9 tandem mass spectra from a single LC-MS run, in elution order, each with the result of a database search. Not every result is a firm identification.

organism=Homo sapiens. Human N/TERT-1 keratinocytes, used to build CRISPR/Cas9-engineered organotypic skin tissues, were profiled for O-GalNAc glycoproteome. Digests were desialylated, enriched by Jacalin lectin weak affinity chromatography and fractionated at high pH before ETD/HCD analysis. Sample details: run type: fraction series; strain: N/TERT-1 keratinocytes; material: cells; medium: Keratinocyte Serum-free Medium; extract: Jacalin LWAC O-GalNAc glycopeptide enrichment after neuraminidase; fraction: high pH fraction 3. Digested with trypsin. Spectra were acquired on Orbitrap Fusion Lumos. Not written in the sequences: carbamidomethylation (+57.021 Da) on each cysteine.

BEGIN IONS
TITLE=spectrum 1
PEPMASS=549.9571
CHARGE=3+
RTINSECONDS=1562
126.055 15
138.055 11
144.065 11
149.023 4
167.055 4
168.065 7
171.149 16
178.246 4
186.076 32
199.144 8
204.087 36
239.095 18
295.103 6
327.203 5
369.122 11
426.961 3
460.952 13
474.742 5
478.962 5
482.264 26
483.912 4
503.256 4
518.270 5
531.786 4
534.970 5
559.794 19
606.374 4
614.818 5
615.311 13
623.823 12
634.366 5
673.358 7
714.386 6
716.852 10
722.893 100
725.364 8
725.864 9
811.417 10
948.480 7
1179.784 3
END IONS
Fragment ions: y5 (518.270) | y8 (811.417) | y9 (948.480) | y9²⁺ (474.742) | y11²⁺ (559.794) | y12²⁺ (623.823) | y13²⁺ (673.358) | b2 (199.144) | b3 (327.203) | b6 (634.366) | y12-H2O²⁺ (614.818) | y12-NH3²⁺ (615.311) | a2 (171.149) | a6 (606.374) | HexNAc fragment oxonium (138.055) | HexNAc fragment oxonium (144.065) | HexNAc-2H2O oxonium (168.065) | HexNAc-H2O oxonium (186.076) | HexNAc oxonium (204.087) | Y0³⁺ (482.264) | Y0²⁺ (722.893)
Best candidate: VVQGLHHGVS[+203.0794]QAGR (good)

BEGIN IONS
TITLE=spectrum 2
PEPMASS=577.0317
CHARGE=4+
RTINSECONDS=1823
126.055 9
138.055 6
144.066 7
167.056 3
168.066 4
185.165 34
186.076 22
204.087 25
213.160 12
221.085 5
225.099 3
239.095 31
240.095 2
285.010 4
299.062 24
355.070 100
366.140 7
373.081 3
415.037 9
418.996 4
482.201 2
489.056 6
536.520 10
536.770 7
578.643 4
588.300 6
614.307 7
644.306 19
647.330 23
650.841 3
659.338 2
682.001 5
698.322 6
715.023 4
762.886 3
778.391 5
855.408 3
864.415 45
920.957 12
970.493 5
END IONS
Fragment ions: none made
Best candidate: unidentified

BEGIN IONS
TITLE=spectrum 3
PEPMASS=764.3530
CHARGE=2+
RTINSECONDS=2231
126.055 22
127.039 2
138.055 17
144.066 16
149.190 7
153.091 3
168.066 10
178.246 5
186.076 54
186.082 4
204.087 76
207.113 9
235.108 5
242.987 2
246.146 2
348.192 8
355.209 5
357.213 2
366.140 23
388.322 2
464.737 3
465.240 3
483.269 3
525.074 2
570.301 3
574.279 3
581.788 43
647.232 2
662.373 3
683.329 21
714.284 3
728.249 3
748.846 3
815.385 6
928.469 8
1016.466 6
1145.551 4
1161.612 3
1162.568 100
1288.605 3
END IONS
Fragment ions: y3 (355.209) | y4 (483.269) | y5 (570.301) | y7 (815.385) | y8 (928.469) | y8²⁺ (464.737) | b2 (235.108) | b3 (348.192) | b9 (1016.466) | a2 (207.113) | HexNAc fragment oxonium (138.055) | HexNAc fragment oxonium (144.066) | HexNAc-2H2O oxonium (168.066) | HexNAc-H2O oxonium (186.076) | HexNAc oxonium (204.087) | HexHexNAc oxonium (366.140) | Y0²⁺ (581.788) | Y1²⁺ (683.329) | Y0 (1162.568)
Best candidate: SFLMNSQHAK with O-linked sugar of composition HexNAc1Hex1 (+365.132 Da); the site is not settled (good)

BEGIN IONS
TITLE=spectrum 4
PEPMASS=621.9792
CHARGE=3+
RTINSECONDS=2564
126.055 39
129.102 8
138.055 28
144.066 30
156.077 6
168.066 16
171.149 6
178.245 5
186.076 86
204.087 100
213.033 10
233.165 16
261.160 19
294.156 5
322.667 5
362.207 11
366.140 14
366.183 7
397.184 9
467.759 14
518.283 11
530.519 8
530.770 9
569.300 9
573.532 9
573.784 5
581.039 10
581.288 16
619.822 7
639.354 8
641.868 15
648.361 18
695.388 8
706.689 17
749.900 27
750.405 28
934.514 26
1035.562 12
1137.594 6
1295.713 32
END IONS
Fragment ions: y6 (695.388) | b2 (261.160) | b3 (362.207) | b9 (934.514) | b9²⁺ (467.759) | b10 (1035.562) | b10²⁺ (518.283) | y1-H2O (129.102) | a2 (233.165) | HexNAc fragment oxonium (138.055) | HexNAc fragment oxonium (144.066) | HexNAc-2H2O oxonium (168.066) | HexNAc-H2O oxonium (186.076) | HexNAc oxonium (204.087) | HexHexNAc oxonium (366.140) | Y0²⁺ (648.361) | Y1²⁺ (749.900) | Y0 (1295.713) | Y1²⁺ 13C (750.405)
Best candidate: IFTPAAPVHTNK and O-linked sugar of composition HexNAc2Hex1 (+568.212 Da), position not fixed by the fragments (good)

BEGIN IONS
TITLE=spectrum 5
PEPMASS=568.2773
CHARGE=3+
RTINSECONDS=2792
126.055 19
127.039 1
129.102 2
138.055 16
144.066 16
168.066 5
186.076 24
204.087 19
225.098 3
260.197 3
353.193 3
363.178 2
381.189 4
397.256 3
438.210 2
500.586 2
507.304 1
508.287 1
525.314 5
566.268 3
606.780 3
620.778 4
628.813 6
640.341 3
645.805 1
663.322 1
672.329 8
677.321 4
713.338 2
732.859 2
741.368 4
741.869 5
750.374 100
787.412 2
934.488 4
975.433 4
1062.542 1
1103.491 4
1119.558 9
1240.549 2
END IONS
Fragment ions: y2 (260.197) | y3 (397.256) | y4 (525.314) | y5 (640.341) | y6 (787.412) | y8 (1062.542) | y9 (1119.558) | y10²⁺ (628.813) | y11²⁺ (672.329) | b4 (381.189) | b5 (438.210) | b6 (566.268) | b7 (713.338) | b9 (975.433) | b10 (1103.491) | b11 (1240.549) | b11²⁺ (620.778) | b12²⁺ (677.321) | y4-H2O (507.304) | y4-NH3 (508.287) | y11-H2O²⁺ (663.322) | b4-H2O (363.178) | a2 (129.102) | a4 (353.193) | HexNAc fragment oxonium (138.055) | HexNAc fragment oxonium (144.066) | HexNAc-2H2O oxonium (168.066) | HexNAc-H2O oxonium (186.076) | HexNAc oxonium (204.087) | Y0³⁺ (500.586) | Y0²⁺ (750.374) | int SH (225.098)
Best candidate: GVS[+203.0794]HGQFFDQHLK (good)

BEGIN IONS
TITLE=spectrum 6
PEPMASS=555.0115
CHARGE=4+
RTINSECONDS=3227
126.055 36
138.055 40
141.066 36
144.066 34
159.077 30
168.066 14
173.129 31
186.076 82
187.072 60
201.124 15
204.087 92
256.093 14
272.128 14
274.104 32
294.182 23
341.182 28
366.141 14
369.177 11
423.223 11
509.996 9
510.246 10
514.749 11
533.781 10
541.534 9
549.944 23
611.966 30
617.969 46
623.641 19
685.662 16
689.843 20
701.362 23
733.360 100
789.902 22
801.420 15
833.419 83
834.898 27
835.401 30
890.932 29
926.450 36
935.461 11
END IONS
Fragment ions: y2 (294.182) | y3 (423.223) | y11²⁺ (689.843) | y12²⁺ (733.360) | y13²⁺ (789.902) | y14²⁺ (833.419) | y15²⁺ (890.932) | b2 (187.072) | b3 (274.104) | y12-CH4SO²⁺ (701.362) | y14-CH4SO²⁺ (801.420) | b3-H2O (256.093) | b4-H2O (369.177) | a2 (159.077) | HexNAc fragment oxonium (138.055) | HexNAc fragment oxonium (144.066) | HexNAc-2H2O oxonium (168.066) | HexNAc-H2O oxonium (186.076) | HexNAc oxonium (204.087) | HexHexNAc oxonium (366.141) | Y0³⁺ (617.969) | Y1³⁺ (685.662) | Y0²⁺ (926.450) | int SL-CO (173.129) | int SL (201.124)
Best candidate: ADSLSSLVTRHM[+15.9949]DEFK plus O-linked sugar of composition HexNAc1Hex1 (+365.132 Da), site not determined (good)

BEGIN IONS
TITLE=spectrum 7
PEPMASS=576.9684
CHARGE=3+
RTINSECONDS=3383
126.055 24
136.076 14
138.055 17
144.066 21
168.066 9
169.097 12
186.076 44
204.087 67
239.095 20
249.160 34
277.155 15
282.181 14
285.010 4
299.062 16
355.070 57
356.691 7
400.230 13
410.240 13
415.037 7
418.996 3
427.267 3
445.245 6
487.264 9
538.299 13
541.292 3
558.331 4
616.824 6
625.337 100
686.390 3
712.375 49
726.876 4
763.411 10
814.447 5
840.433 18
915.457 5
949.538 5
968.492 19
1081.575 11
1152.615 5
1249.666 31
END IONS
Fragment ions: y4 (400.230) | y5 (487.264) | y7 (712.375) | y7²⁺ (356.691) | y8 (840.433) | y9 (968.492) | y10 (1081.575) | y10²⁺ (541.292) | y11 (1152.615) | y12 (1249.666) | y12²⁺ (625.337) | b2 (277.155) | b4 (445.245) | b5 (558.331) | b6 (686.390) | b7 (814.447) | y12-NH3²⁺ (616.824) | a2 (249.160) | HexNAc fragment oxonium (138.055) | HexNAc fragment oxonium (144.066) | HexNAc-2H2O oxonium (168.066) | HexNAc-H2O oxonium (186.076) | HexNAc oxonium (204.087) | Y0²⁺ (763.411) | int PA (169.097) | int LPA (282.181) | int PALQ (410.240) | int PALQQ (538.299) | Y immonium (136.076)
Best candidate: YLPALQQPQS[+203.0794]PARG (good)

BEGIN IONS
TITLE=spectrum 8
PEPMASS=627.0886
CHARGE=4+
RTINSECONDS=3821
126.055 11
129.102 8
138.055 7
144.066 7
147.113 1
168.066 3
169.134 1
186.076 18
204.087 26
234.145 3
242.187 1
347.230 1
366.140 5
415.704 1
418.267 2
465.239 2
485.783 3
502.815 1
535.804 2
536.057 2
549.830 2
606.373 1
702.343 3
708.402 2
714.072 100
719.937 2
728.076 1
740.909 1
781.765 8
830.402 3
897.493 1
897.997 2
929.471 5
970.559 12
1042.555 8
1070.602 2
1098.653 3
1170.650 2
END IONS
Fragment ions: y1 (147.113) | y2 (234.145) | y3 (347.230) | y4 (418.267) | y9 (970.559) | y9²⁺ (485.783) | y10 (1098.653) | y10²⁺ (549.830) | y11²⁺ (606.373) | y13²⁺ (719.937) | b6 (702.343) | b7 (830.402) | b7²⁺ (415.704) | b8 (929.471) | b8²⁺ (465.239) | b9 (1042.555) | b10 (1170.650) | b13²⁺ (740.909) | b16²⁺ (897.493) | y1-H2O (129.102) | HexNAc fragment oxonium (138.055) | HexNAc fragment oxonium (144.066) | HexNAc-2H2O oxonium (168.066) | HexNAc-H2O oxonium (186.076) | HexNAc oxonium (204.087) | HexHexNAc oxonium (366.140) | Y0⁴⁺ (535.804) | Y0³⁺ (714.072) | Y1³⁺ (781.765) | Y0²⁺ (1070.602) | int IK (242.187) | Y0⁴⁺ 13C (536.057) | b16²⁺ 13C (897.997)
Best candidate: IERSTDQVIKPVNLEALSK plus O-linked sugar of composition HexNAc1Hex1 (+365.132 Da), site not determined (good)

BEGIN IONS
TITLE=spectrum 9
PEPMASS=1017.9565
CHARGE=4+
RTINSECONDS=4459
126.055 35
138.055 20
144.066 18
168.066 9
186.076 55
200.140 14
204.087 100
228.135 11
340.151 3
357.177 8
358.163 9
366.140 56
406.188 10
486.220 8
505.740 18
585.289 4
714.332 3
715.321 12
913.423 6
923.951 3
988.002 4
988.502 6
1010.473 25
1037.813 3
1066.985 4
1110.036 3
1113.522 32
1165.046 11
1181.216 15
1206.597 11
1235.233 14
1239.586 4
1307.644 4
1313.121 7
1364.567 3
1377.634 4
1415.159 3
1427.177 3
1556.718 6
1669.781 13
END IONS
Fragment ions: y3 (406.188) | y6 (715.321) | y6²⁺ (358.163) | y8 (913.423) | y9 (1010.473) | y9²⁺ (505.740) | y11 (1206.597) | y12 (1307.644) | y17²⁺ (923.951) | y18²⁺ (988.002) | y20²⁺ (1110.036) | y22²⁺ (1239.586) | y23²⁺ (1313.121) | y24²⁺ (1377.634) | y25²⁺ (1427.177) | y27³⁺ (1037.813) | b2 (228.135) | b3 (357.177) | b4 (486.220) | b5 (585.289) | b6 (714.332) | b11 (1364.567) | b18²⁺ (1066.985) | b20²⁺ (1165.046) | b3-NH3 (340.151) | a2 (200.140) | HexNAc fragment oxonium (138.055) | HexNAc fragment oxonium (144.066) | HexNAc-2H2O oxonium (168.066) | HexNAc-H2O oxonium (186.076) | HexNAc oxonium (204.087) | HexHexNAc oxonium (366.140) | Y0³⁺ (1113.522) | Y1³⁺ (1181.216) | Y0²⁺ (1669.781) | y18²⁺ 13C (988.502)
Best candidate: NLEEVEFCVEDKPGTHFTPVPPTPPDACR, carrying O-linked sugar of composition HexNAc2Hex2 (+730.264 Da) at an undetermined site (good)